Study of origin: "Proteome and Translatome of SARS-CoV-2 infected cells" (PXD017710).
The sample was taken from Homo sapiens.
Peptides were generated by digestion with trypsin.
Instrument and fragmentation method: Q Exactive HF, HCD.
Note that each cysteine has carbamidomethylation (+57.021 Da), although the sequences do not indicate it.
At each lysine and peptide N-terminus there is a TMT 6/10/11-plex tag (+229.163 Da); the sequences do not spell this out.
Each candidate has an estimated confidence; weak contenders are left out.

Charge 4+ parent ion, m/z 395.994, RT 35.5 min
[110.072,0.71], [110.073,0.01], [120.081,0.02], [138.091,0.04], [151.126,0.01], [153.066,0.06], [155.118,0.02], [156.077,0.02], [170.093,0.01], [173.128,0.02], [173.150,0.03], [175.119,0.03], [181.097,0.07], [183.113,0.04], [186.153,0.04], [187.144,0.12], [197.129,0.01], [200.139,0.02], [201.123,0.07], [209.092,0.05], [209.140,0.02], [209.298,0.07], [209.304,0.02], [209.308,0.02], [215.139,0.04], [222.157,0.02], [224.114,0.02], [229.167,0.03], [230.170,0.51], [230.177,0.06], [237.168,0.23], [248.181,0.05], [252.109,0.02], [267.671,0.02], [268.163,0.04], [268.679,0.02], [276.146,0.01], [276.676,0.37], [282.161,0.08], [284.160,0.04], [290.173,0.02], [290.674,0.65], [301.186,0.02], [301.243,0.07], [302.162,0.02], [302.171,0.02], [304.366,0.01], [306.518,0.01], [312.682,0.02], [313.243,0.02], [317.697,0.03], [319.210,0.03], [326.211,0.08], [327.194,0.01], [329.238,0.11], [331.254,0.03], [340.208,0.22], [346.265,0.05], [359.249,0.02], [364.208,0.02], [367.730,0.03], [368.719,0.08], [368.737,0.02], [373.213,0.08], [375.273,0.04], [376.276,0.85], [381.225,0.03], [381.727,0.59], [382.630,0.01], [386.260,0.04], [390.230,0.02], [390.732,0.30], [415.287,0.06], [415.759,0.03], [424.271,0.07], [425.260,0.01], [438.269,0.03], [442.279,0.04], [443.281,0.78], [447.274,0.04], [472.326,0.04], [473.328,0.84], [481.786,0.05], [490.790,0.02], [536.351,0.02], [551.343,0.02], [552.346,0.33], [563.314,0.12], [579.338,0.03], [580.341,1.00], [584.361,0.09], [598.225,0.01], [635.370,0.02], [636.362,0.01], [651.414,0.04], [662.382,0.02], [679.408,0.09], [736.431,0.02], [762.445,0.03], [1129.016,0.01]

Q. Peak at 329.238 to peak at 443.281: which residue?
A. The match is asparagine (N): gap 114.043, residue mass 114.043.

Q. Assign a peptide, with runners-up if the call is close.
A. VNHVTLSQPK
Certainty: very strong
Alternatives: none

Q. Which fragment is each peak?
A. 110.072 H immonium; 173.128 internal VT-CO; 183.113 internal VT-H2O; 187.144 internal TL-CO; 197.129 internal TL-H2O; 201.123 internal VT; 215.139 internal TL; 224.114 internal NH-CO; 230.170 whole tag; 237.168 y2++; 252.109 internal NH; 282.161 b3-NH3++; 284.160 internal TLS-H2O; 290.674 b3++; 301.243 a1; 302.171 internal TLS; 329.238 b1; 340.208 b4++; 359.249 y1-NH3; 376.276 y1; 381.727 b5-H2O++; 390.732 b5++; 415.287 a2; 438.269 b6-H2O++; 443.281 b2; 447.274 b6++; 473.328 y2; 481.786 b7-H2O++; 490.790 b7++; 552.346 a3; 563.314 b3-NH3; 580.341 b3; 584.361 y3-NH3; 651.414 a4; 662.382 b4-NH3; 679.408 b4; 762.445 b5-H2O